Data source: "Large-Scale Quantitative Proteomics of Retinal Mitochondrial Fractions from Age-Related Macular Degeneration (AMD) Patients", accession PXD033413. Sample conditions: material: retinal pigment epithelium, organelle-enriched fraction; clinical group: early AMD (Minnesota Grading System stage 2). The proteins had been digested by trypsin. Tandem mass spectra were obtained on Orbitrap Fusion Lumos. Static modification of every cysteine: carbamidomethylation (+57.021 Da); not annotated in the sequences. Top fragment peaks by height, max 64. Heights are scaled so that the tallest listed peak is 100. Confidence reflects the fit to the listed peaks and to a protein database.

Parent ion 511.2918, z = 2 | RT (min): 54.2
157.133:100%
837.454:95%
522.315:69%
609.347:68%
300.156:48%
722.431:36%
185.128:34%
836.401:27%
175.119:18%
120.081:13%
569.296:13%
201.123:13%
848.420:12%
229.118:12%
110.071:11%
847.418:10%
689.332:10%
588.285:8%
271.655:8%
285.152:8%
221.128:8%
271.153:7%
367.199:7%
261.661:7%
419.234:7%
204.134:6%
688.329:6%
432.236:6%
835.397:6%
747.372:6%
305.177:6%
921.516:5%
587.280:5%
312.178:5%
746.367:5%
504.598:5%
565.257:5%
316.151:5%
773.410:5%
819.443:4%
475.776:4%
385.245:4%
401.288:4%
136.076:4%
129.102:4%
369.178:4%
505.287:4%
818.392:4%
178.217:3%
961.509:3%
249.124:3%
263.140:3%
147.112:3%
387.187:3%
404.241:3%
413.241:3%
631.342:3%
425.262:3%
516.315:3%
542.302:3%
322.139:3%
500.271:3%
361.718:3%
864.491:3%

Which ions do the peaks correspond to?
mz,ion
175.119,y1+ +R
312.178,y2+ +H
425.262,y3+ +L
522.315,y4+ +P
261.661,y4++
609.347,y5+ +S
305.177,y5++
722.431,y6+ +L
361.718,y6++
837.454,y7+ +D
419.234,y7++
475.776,y8++ +L
185.128,b2+ +AL
300.156,b3+ +D
413.241,b4+ +L
500.271,b5+ +S
505.287,y4-NH3+
819.443,y7-H2O+
157.133,a2+
385.245,a4+
201.123,int. LS
229.118,int. LD
316.151,int. DLS
110.071,Imm-H

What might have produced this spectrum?
  ALDLSPLHR (0.99)

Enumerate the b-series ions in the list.
b2, b3, b4 and b5.

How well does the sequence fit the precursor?
The computed m/z is 511.2931; the error is therefore -2.5 ppm.

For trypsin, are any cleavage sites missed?
Missed sites: 0.